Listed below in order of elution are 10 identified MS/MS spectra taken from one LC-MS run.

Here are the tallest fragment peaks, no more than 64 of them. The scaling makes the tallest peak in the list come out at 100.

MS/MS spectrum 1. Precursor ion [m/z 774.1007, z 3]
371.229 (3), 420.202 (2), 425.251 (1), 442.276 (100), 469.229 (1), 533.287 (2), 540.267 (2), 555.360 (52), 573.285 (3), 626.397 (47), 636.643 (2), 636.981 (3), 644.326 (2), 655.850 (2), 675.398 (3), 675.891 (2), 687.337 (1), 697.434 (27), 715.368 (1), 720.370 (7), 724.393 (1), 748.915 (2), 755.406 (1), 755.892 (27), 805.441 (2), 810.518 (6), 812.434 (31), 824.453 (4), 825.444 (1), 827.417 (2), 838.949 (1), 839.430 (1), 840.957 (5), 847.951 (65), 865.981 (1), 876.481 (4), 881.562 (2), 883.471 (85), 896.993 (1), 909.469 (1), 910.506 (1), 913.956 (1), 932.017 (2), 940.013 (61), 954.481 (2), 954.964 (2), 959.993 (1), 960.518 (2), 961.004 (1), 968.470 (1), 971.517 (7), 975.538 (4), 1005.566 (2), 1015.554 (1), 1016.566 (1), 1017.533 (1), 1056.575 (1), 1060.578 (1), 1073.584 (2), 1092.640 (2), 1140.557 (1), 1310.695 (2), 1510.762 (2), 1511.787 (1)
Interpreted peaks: 442.276 (y4), 555.360 (y5), 626.397 (y6), 697.434 (y7), 971.517 (b9), 810.518 (y8), 824.453 (b8), 975.538 (y18++), 371.229 (b4), 675.398 (y13++), 540.267 (int. PEIEA), 881.562 (y9), 1310.695 (b12), 469.229 (int. PEIE), 425.251 (y4-NH3)
Assignment: TGVLPENLFPEIEALAALPGLR - 0.90
Modifications: none
Bonds covered: 10 of 21
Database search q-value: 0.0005
Measured neutral mass: 2319.280 Da

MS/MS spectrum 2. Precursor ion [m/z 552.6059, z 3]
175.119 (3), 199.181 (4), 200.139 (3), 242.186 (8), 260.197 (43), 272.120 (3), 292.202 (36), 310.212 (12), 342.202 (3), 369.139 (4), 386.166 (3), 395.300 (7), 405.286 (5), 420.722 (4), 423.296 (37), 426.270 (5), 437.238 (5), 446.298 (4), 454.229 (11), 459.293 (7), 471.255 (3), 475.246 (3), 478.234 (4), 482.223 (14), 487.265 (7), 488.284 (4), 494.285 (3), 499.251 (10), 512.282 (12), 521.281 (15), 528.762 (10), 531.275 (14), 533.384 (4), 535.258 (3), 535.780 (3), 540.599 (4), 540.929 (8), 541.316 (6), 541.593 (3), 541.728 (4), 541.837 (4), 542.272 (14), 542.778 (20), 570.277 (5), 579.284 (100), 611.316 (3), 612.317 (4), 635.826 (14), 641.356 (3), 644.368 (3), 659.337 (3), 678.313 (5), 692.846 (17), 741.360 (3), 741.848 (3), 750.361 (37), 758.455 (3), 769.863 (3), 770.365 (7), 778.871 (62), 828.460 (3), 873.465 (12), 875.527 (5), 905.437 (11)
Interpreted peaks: 579.284 (y11++), 778.871 (y15++), 750.361 (y14++), 692.846 (y13++), 482.223 (b5-NH3), 635.826 (y12++), 531.275 (p-CH4SO+++), 499.251 (b5), 528.762 (y10++), 770.365 (y15-NH3++), 570.277 (y11-H2O++), 420.722 (y8++), 478.234 (y9++), 369.139 (b4-NH3), 471.255 (a5), 386.166 (b4), 741.360 (y14-H2O++), 741.848 (y14-NH3++), 200.139 (y2-H2O), 769.863 (y15-H2O++)
Assignment: VGDNITTDHIM(+15.99)PAGAK - 0.98
Modifications: oxidation on M11
Bonds covered: 8 of 15
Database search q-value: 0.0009
Measured neutral mass: 1654.796 Da

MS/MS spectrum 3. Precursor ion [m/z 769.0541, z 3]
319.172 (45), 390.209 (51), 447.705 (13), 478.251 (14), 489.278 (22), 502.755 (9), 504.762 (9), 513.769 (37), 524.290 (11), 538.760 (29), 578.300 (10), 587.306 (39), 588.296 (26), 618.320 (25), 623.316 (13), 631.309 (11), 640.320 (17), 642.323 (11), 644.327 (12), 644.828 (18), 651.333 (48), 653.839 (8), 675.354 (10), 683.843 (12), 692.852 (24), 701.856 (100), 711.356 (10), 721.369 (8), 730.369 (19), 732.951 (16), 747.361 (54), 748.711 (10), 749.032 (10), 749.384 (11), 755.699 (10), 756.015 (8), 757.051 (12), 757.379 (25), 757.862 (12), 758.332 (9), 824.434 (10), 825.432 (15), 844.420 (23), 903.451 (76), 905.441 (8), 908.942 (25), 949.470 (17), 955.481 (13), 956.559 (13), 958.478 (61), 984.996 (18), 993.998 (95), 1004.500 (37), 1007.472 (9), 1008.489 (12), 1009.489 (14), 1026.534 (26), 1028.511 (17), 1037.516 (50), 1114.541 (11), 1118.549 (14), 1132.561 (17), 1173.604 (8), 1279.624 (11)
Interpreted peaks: 701.856 (b15++), 993.998 (b21++), 903.451 (y9), 958.478 (b20++), 747.361 (y7), 390.209 (y4), 1037.516 (b22++), 651.333 (b14++), 319.172 (y3), 587.306 (b13++), 1004.500 (y10), 513.769 (b12++), 1026.534 (b12), 618.320 (y6), 908.942 (b19++), 692.852 (b15-H2O++), 844.420 (b18++), 489.278 (y5), 730.369 (b16++), 984.996 (b21-H2O++), 949.470 (b20-H2O++), 640.320 (y12++), 1028.511 (b22-H2O++), 1132.561 (y11), 478.251 (b11++), 631.309 (y12-H2O++), 642.323 (b14-H2O++), 1279.624 (y12), 1114.541 (y11-H2O), 578.300 (b13-H2O++), 504.762 (b12-H2O++), 502.755 (y10++), 1173.604 (b13), 721.369 (b16-H2O++)
Assignment: RVEGGGATGGLAFQTGVEEVASGR - 0.99
Modifications: none
Bonds covered: 12 of 23
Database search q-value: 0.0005
Measured neutral mass: 2304.140 Da

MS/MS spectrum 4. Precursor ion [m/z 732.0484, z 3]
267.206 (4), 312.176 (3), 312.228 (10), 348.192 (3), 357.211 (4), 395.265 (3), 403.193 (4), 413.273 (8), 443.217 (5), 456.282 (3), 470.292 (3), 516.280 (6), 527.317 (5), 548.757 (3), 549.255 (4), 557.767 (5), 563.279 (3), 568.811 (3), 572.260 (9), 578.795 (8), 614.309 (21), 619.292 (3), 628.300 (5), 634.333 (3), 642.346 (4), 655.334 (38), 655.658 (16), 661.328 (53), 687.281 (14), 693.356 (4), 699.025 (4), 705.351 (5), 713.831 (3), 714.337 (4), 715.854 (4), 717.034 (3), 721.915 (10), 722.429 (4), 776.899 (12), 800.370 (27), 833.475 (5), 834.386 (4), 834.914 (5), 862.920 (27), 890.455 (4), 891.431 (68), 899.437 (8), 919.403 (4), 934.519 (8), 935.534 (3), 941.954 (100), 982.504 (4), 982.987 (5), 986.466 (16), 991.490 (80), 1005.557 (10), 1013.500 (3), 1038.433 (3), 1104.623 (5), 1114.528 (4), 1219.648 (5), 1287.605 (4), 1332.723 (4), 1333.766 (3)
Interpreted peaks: 941.954 (y20++), 991.490 (y21++), 891.431 (y19++), 661.328 (y21+++), 862.920 (y18++), 776.899 (y16++), 312.228 (b3), 413.273 (b4), 527.317 (b6), 699.025 (y22+++), 642.346 (b7), 470.292 (b5), 395.265 (b4-H2O), 634.333 (y13++), 568.811 (y12++)
Assignment: VLVTGGDGDLMGIGAGHLVAEGR - 0.90
Modifications: none
Bonds covered: 9 of 22
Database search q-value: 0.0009
Measured neutral mass: 2193.123 Da

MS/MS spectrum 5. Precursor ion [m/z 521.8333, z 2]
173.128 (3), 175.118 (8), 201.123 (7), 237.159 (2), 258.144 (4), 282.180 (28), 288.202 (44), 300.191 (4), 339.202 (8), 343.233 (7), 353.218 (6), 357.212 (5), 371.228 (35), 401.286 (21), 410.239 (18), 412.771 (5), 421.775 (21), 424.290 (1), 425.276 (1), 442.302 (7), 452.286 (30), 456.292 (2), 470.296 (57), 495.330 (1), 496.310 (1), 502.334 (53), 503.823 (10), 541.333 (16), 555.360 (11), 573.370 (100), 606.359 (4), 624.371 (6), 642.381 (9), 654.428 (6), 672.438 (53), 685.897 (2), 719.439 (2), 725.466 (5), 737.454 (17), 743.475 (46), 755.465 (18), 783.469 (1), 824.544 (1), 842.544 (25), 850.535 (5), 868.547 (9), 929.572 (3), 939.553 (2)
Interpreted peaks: 573.370 (y5), 470.296 (b5), 672.438 (y6), 502.334 (y4), 743.475 (y7), 288.202 (y2), 371.228 (b4), 452.286 (b5-H2O), 282.180 (b3-H2O), 842.544 (y8), 401.286 (y3), 421.775 (y8++), 755.465 (b8), 737.454 (b8-H2O), 541.333 (b6), 555.360 (y5-H2O), 642.381 (b7), 868.547 (b9), 175.118 (y1), 201.123 (b2), 343.233 (a4), 442.302 (a5), 624.371 (b7-H2O), 654.428 (y6-H2O), 353.218 (b4-H2O), 412.771 (y8-H2O++), 357.212 (int. SVAV), 850.535 (b9-H2O), 725.466 (y7-H2O), 258.144 (int. SVA), 300.191 (b3), 929.572 (y9), 173.128 (a2)
Assignment: LSVAVATLLR - 0.99
Modifications: none
Bonds covered: 9 of 9
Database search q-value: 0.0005
Measured neutral mass: 1041.652 Da

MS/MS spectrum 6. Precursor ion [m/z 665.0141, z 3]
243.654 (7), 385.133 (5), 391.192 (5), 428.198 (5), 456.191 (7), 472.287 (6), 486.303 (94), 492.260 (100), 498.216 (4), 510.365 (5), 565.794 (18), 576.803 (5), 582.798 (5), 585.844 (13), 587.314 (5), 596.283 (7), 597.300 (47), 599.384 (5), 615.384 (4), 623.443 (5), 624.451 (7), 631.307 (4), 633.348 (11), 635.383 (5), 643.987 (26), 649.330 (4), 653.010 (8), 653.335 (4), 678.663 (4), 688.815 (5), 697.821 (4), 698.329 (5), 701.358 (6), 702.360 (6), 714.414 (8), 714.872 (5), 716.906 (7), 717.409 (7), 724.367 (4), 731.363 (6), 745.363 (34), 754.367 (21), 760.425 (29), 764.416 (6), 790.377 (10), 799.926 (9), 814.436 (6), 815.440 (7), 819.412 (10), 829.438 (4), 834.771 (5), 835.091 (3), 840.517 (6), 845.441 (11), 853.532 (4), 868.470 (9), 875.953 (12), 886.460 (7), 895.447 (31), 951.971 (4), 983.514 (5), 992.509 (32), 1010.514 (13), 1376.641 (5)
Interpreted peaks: 492.260 (y9++), 486.303 (y4), 745.363 (b13-H2O++), 992.509 (b8-H2O), 754.367 (b13++), 565.794 (y10++), 1010.514 (b8), 875.953 (y15++), 845.441 (b7-H2O), 819.412 (y14++), 714.414 (y6), 243.654 (y4++), 886.460 (y8), 688.815 (b12-H2O++), 698.329 (b12++ isotope), 1376.641 (b12-H2O), 599.384 (y5), 983.514 (y9), 582.798 (b10++), 385.133 (int. PGDD), 498.216 (int. PGDDI), 697.821 (b12++), 631.307 (b11-H2O++), 829.438 (y7)
Assignment: ELLSKYEFPGDDIPITR - 0.99
Modifications: none
Bonds covered: 9 of 16
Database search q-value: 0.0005
Measured neutral mass: 1992.020 Da

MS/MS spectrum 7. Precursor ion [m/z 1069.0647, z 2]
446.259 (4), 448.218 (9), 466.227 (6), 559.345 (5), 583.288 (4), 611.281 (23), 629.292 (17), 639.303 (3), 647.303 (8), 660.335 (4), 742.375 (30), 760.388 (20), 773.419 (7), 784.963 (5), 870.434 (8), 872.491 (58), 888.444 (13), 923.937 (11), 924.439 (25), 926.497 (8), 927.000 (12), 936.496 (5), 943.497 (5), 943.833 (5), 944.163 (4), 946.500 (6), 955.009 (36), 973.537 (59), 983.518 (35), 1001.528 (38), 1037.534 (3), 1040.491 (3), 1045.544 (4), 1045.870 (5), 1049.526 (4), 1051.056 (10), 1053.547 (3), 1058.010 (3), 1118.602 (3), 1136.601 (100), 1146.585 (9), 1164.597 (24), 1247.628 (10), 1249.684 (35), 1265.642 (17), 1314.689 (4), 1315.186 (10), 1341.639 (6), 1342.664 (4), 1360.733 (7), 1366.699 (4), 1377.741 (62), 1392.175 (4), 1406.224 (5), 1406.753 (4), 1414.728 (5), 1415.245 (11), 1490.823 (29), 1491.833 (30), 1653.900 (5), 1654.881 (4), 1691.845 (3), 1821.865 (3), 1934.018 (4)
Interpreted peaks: 1136.601 (y10), 1377.741 (y12), 973.537 (y9), 872.491 (y8), 1001.528 (b9), 955.009 (y17++), 1249.684 (y11), 983.518 (b9-H2O), 1491.833 (y13 isotope), 742.375 (b7-H2O), 1490.823 (y13), 1164.597 (b10), 760.388 (b7), 629.292 (b6-H2O), 1265.642 (b11), 888.444 (b8), 927.000 (y16++ isotope), 1247.628 (b11-H2O), 1146.585 (b10-H2O), 926.497 (y16++), 870.434 (b8-H2O), 647.303 (b6), 1360.733 (y12-NH3), 466.227 (b5-H2O), 946.500 (y17-NH3++), 559.345 (y5), 1653.900 (y14), 1934.018 (b17), 446.259 (y4), 1118.602 (y10-H2O)
Assignment: EVGPTYIQIYTPCILEIGK - 0.99
Modifications: none
Bonds covered: 12 of 18
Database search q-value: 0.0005
Measured neutral mass: 2136.115 Da

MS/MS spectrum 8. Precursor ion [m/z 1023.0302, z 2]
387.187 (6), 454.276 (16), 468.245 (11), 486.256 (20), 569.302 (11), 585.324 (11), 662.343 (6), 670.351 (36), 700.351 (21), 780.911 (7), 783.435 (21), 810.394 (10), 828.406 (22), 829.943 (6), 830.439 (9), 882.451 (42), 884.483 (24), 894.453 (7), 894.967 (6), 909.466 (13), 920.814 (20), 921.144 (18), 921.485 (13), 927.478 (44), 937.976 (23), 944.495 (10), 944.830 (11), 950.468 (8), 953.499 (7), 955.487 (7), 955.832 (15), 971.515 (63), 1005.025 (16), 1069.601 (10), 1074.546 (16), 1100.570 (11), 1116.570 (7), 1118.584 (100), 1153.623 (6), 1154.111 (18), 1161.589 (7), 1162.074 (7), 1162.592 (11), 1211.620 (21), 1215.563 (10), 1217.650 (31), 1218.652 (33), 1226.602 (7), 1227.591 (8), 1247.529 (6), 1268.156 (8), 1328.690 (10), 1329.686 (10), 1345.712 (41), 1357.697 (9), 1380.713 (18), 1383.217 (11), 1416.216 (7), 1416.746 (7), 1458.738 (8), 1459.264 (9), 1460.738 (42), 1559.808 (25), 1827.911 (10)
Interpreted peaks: 1118.584 (y10), 971.515 (y9), 927.478 (b9), 1460.738 (y13), 1345.712 (y12), 670.351 (y6), 1218.652 (y11 isotope), 1217.650 (y11), 1559.808 (y14), 884.483 (y8), 937.976 (y17++), 828.406 (b8), 700.351 (b7), 783.435 (y7), 486.256 (b5), 1074.546 (b10), 454.276 (y4), 909.466 (b9-H2O), 585.324 (b6), 468.245 (b5-H2O), 1100.570 (y10-H2O), 569.302 (y5), 1329.686 (y12-NH3 isotope), 1328.690 (y12-NH3), 810.394 (b8-H2O), 1827.911 (b17), 830.439 (y15++ isotope), 1357.697 (b13-H2O), 1458.738 (b14-H2O), 894.453 (y16++), 953.499 (y9-H2O), 829.943 (y15++), 387.187 (b4)
Assignment: AVSEVVDQVFSTITDHVAK - 0.99
Modifications: none
Bonds covered: 15 of 18
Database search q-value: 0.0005
Measured neutral mass: 2044.046 Da

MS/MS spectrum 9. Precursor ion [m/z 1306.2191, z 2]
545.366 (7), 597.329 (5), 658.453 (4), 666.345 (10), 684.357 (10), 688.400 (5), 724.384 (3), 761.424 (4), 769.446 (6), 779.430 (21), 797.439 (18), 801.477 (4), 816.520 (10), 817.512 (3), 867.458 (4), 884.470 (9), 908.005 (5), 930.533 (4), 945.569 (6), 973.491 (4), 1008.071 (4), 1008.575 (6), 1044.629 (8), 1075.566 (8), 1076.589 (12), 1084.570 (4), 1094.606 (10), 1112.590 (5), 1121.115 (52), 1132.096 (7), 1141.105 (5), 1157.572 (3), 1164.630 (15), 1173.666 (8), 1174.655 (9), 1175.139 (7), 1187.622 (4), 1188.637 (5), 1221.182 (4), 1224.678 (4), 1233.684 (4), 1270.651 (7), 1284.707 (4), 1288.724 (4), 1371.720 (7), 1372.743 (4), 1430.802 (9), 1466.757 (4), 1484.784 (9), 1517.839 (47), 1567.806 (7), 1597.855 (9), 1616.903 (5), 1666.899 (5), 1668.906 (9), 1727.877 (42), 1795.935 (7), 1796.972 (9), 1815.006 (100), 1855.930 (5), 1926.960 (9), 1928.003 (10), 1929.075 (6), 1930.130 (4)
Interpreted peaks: 1815.006 (y17), 1121.115 (y21++), 1517.839 (y14), 779.430 (b8-H2O), 797.439 (b8), 1164.630 (y22++), 1076.589 (b11-H2O), 684.357 (b7), 816.520 (y8), 666.345 (b7-H2O), 1094.606 (b11), 1796.972 (y17-H2O), 1430.802 (y13), 1044.629 (y10), 1075.566 (b21-H2O++), 1173.666 (y11), 1132.096 (b22-H2O++), 1795.935 (b17), 545.366 (y5), 1567.806 (b15), 945.569 (y9), 1008.575 (y19++ isotope), 769.446 (a8), 1666.899 (b16), 1112.590 (y21-NH3++), 1141.105 (b22++), 908.005 (y17++), 1616.903 (y15), 1188.637 (b23-H2O++), 597.329 (b6), 1221.182 (y23++), 1008.071 (y19++), 658.453 (y6), 1284.707 (y12-H2O), 1224.678 (b24-NH3++), 1084.570 (b21++)
Assignment: IGLSPESLPTVSKEEVESAITLLAK - 0.99
Modifications: none
Bonds covered: 17 of 24
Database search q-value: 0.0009
Measured neutral mass: 2610.424 Da

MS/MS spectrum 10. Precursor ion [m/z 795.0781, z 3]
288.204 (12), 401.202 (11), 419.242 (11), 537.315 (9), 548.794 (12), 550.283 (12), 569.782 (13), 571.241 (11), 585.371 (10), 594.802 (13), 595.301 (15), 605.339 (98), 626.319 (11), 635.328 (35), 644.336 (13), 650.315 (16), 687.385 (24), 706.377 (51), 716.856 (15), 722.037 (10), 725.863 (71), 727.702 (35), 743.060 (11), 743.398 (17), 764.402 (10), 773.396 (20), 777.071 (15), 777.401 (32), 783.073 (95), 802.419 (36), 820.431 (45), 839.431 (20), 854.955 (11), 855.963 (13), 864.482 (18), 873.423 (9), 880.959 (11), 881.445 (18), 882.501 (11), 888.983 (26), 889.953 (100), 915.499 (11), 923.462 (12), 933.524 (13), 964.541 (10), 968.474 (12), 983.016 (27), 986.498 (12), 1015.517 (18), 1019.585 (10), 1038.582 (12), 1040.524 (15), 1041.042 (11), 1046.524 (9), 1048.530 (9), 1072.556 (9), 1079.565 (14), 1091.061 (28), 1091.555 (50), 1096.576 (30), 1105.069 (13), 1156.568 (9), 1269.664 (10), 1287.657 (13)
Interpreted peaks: 605.339 (y5), 706.377 (y6), 1091.555 (y20-NH3++), 820.431 (y7), 802.419 (y7-H2O), 1096.576 (y9), 1091.061 (y20-H2O++), 983.016 (y18-H2O++), 888.983 (y16-H2O++), 1040.524 (y19-H2O++), 1079.565 (y9-NH3), 933.524 (y8), 1287.657 (b13), 548.794 (y9++), 288.204 (y2), 986.498 (b10), 968.474 (b10-H2O), 915.499 (y8-H2O), 401.202 (b4), 1269.664 (b13-H2O), 873.423 (b9), 1156.568 (b12-H2O)
Assignment: IATDGMGNLITSIYLNTPGYLR - 0.90
Modifications: none
Bonds covered: 9 of 21
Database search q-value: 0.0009
Measured neutral mass: 2382.212 Da

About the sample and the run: Experimental condition: organism: acid mine drainage microbial community; material: biofilm; time: time point 0; setting: laboratory bioreactor, 40 °C, aerobic. Protease used: trypsin. The measurements used LTQ Orbitrap Velos as the mass spectrometer and CID for fragmentation.